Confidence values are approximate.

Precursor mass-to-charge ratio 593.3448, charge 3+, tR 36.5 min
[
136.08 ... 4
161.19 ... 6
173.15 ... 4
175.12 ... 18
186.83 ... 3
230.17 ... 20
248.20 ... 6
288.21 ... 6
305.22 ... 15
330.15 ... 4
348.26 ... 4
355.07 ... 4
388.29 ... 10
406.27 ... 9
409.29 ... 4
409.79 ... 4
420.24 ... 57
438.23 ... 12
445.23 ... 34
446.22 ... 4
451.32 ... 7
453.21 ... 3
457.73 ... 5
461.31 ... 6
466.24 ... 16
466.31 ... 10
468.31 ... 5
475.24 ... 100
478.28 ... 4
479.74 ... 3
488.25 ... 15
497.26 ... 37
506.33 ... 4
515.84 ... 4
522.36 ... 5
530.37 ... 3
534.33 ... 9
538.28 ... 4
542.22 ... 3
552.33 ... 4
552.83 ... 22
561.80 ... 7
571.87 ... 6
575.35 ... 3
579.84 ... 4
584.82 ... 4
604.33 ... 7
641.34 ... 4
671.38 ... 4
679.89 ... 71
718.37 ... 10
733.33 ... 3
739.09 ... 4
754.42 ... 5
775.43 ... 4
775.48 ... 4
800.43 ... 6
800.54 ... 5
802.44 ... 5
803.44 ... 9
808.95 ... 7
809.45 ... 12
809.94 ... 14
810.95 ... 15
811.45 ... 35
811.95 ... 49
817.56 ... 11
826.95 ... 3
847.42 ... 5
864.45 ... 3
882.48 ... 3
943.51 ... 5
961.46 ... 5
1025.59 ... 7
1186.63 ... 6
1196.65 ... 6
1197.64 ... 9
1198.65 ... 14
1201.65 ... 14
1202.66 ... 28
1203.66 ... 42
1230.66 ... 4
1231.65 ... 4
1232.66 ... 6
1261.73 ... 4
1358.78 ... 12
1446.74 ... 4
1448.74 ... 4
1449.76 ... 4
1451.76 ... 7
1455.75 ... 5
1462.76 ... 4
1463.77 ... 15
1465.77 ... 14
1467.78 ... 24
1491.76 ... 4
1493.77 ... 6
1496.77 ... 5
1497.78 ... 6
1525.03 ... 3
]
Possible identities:
1. [+304.2071]-DPSNENPK[+304.2071]LR - 0.99
Chemical formula: C64[13C]14H130N18[15N]4O24; Monoisotopic mass: 1776.9979 Da; Precursor mass error: +8.2 ppm; Matched intensity: 23%; Backbone bonds with an ion: 8 of 9; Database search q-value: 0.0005; Species: Mus musculus; Observed mass: 1777.013 Da; Residues whose order the peaks leave open: P7-K8
Assigned peaks:
* 175.12 = y1
* 288.21 = y2
* 305.22 = cleaved tag
* 409.29 = y4^2
* 420.24 = b1
* 466.31 = y5^2
* 542.22 = PSNEN internal
* 604.33 = b3
* 671.38 = y9-17^2
* 679.89 = y9^2
* 718.37 = b4
* 800.54 = y4-17
* 817.56 = y4
* 847.42 = b5
* 961.46 = b6
* 1261.73 = y8
* 1358.78 = y9

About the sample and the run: Taxon: Mus musculus. Sample details: run type: fraction series; material: cerebellum; fraction: 64. Digested with trypsin. Fragmentation: HCD; instrument: Orbitrap Exploris 480.